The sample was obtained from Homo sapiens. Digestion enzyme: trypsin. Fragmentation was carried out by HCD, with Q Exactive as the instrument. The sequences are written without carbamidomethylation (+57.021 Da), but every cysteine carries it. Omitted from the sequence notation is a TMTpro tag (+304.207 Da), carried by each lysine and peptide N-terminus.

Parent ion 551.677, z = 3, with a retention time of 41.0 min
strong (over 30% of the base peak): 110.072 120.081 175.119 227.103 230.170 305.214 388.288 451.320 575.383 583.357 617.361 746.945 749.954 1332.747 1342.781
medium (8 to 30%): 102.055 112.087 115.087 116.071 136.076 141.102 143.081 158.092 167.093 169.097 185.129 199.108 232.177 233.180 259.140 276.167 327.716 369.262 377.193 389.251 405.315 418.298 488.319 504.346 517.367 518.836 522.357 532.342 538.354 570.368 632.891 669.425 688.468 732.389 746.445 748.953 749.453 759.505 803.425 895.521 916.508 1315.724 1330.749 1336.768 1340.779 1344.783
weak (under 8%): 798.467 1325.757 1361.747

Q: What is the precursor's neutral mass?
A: 1652.009 Da, which is the difference m/z − 1.00728 multiplied by 3.

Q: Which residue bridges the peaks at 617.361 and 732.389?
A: The difference is 115.028, which corresponds to aspartate (D), residue mass 115.027.

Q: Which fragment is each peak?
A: y1 +R at 175.12 | y2 +T at 276.17 | y3 +I at 389.25 | y4 +V at 488.32 | y5 +E at 617.36 | y6 +D at 732.39 | y7 +A at 803.43 | y8 +L at 916.51 | b1(2+) +K at 369.26 | b4(2+) +LAD at 518.84 | b5(2+) +E at 583.36 | b6(2+) +V at 632.89 | y1-NH3 at 158.09 | y2-NH3 at 259.14 | imm E at 102.06 | imm R-NH3 at 112.09 | cleaved tag at 305.21

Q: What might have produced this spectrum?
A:
* KLADEVITR (confident)